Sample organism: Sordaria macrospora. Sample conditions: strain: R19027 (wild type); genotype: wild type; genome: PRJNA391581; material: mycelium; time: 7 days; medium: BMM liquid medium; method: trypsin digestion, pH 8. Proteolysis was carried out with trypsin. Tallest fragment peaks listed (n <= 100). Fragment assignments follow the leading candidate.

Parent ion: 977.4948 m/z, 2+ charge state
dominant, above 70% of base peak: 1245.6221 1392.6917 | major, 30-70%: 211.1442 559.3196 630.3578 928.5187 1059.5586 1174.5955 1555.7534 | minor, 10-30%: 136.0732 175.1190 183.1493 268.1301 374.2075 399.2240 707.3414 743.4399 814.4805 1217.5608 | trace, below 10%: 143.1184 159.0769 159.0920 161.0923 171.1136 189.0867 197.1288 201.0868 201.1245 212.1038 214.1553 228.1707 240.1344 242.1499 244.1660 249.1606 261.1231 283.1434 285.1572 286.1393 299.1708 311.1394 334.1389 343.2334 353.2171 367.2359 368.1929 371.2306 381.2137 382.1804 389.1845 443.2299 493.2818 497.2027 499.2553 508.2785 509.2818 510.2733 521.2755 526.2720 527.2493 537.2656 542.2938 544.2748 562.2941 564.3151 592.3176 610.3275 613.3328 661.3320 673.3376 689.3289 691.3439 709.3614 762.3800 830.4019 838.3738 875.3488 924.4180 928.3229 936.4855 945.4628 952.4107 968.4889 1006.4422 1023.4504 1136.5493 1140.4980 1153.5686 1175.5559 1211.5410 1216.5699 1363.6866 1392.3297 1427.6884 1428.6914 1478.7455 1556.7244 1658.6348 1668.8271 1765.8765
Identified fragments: y1+ +R = 175.12, y5+ = 559.32, y6+ +A = 630.36, y7+ +I = 743.44, y8+ +A = 814.48, y9+ +N = 928.52, y10+ +M = 1059.56, y11+ +D = 1174.60, y12+ +A = 1245.62, y13+ +F = 1392.69, y14+ +Y = 1555.75, y15+ +L = 1668.83, y16+ +P = 1765.88, b2+ +ST = 189.09, b3+ +P = 286.14, b4+ +L = 399.22, b5+ +Y = 562.29, b6+ +F = 709.36, b10+ = 1140.50, b11+ +A = 1211.54, y5-NH3+ = 542.29, y6-NH3+ = 613.33, y10-H2O++ = 521.28, b3-H2O+ = 268.13, b4-H2O+ = 381.21, b5-H2O+ = 544.27, b6-H2O+ = 691.34, b7-H2O+ = 762.38, a2+ = 161.09, a4+ = 371.23, prec-H2O++ = 968.49, int PL-CO = 183.15, int TV = 201.12, int PL = 211.14, int YF-CO = 283.14, int NAI = 299.17, int YF = 311.14, int FAD = 334.14, int AIAP = 353.22, int PLY = 374.21, int YFAD = 497.20, int PLYFAD = 707.34, imm Y = 136.07
Best hit: STPLYFADMNAIAPSTVR
Reliability: secure, 99%
Competing matches: none
PTMs: none
Matched intensity: 79%
Cleavages seen: 13 of 17
Precursor neutral mass: 1952.975 Da